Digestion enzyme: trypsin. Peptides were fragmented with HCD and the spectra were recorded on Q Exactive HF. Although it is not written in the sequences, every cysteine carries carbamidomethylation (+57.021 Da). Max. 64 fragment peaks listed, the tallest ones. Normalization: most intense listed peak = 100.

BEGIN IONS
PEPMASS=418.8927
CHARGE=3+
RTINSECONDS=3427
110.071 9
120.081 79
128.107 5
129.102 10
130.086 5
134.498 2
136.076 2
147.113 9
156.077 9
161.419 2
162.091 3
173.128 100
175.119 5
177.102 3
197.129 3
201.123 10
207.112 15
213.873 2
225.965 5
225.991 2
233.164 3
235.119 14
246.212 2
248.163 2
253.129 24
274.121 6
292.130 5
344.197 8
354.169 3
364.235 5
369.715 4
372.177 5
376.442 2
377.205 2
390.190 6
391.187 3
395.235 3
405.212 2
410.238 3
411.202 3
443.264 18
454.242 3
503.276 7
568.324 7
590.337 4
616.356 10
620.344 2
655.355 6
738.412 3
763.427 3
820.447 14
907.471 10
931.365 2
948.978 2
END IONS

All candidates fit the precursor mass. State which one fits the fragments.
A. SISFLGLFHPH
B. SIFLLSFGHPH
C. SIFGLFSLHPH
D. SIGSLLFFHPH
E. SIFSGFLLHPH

E, peptide SIFSGFLLHPH. How many b and y ions does each candidate match? 5 for A, 6 for B, 8 for C, 4 for D and 10 for E.

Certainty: very high
Peak identities: 156.077 y1, 253.129 y2, 390.190 y3, 503.276 y4, 616.356 y5, 763.427 y6, 820.447 y7, 907.471 y8, 454.242 y8 2+, 201.123 b2, 235.119 y2-H2O, 372.177 y3-H2O, 173.128 a2, 274.121 int(FSG-H2O), 292.130 int(FSG), 364.235 int(LLH), 405.212 int(IFSG), 110.071 imm H, 120.081 imm F